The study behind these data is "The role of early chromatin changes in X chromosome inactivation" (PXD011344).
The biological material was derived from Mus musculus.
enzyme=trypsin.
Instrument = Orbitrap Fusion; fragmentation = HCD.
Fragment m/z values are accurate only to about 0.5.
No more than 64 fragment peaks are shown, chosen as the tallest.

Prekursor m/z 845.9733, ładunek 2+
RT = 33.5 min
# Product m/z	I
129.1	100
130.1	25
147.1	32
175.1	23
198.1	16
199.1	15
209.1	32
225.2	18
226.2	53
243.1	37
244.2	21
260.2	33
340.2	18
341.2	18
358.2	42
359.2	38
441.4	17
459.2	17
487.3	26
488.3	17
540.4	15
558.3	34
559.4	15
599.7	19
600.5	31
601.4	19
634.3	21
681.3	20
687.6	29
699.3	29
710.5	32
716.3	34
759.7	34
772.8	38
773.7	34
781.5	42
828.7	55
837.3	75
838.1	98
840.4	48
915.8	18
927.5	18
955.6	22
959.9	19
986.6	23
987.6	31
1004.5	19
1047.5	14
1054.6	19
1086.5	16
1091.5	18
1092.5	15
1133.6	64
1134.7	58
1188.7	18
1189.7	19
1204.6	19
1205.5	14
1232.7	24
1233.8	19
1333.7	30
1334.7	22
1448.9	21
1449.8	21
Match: NKDTVFEEQIKVLK [0.99]
Formula: C76H127N19O24 | Theoretical neutral mass: 1689.9301 Da | Precursor mass error: +1.1 ppm | Protein match: Unconventional myosin-Va (Myo5a, Q99104) | Protein's organism: Mus musculus | Precursor neutral mass: 1689.932 Da
Ion assignments: {"y(1)-H2O": 129.1, "y(1)": 147.1, "b(2)-H2O": 225.2, "b(2)-NH3": 226.2, "b(2)": 243.1, "y(2)": 260.2, "b(3)-H2O": 340.2, "b(3)": 358.2, "b(4)": 459.2, "y(4)": 487.3, "b(5)-H2O": 540.4, "b(5)": 558.3, "b(5) 13C": 559.4, "y(5)": 600.5, "y(6)-H2O": 710.5, "prec-H2O 2+": 837.3, "y(8)": 986.6, "b(9)": 1091.5, "b(9) 13C": 1092.5, "y(9)": 1133.6, "y(9) 13C": 1134.7, "b(10)": 1204.6, "b(10) 13C": 1205.5, "y(10)": 1232.7, "y(10) 13C": 1233.8, "y(11)": 1333.7, "y(11) 13C": 1334.7, "y(12)": 1448.9, "y(12) 13C": 1449.8}